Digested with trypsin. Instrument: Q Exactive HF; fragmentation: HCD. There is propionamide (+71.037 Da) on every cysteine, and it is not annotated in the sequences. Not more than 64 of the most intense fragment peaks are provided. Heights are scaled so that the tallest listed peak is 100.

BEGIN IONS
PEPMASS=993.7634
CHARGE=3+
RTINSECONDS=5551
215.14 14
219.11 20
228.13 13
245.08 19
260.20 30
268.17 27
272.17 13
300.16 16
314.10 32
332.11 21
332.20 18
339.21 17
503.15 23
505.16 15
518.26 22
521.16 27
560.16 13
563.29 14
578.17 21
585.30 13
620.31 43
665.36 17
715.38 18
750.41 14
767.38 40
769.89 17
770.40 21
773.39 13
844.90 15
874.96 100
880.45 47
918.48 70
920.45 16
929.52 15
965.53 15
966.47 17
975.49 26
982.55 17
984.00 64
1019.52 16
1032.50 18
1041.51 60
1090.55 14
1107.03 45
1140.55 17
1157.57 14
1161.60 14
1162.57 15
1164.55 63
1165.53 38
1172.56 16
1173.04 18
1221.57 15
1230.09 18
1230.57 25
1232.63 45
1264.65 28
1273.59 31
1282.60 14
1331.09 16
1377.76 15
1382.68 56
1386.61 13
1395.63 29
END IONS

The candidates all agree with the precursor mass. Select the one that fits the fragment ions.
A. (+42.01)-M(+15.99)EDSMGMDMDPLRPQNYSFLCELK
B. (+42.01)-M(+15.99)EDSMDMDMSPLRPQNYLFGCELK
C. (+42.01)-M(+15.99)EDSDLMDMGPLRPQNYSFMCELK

Choice B, (+42.01)-M(+15.99)EDSMDMDMSPLRPQNYLFGCELK. b and y ion matches: 8 for A, 17 for B and 8 for C.

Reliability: firm
Peak assignments: y2 260.20, y4 563.29, y5 620.31, y6 767.38, y9 1157.57, y11 1382.68, y12++ 769.89, y14++ 874.96, y15++ 918.48, y16++ 984.00, y17++ 1041.51, y18++ 1107.03, y19++ 1164.55, y21++ 1273.59, y22++ 1331.09, y23++ 1395.63, b4 521.16, y9-NH3 1140.55, y16-NH3++ 975.49, y17-H2O++ 1032.50, y23-H2O++ 1386.61, b4-H2O 503.15, internal-ED 245.08, internal-EDS-H2O 314.10, internal-EDS 332.11, y12++ isotope 770.40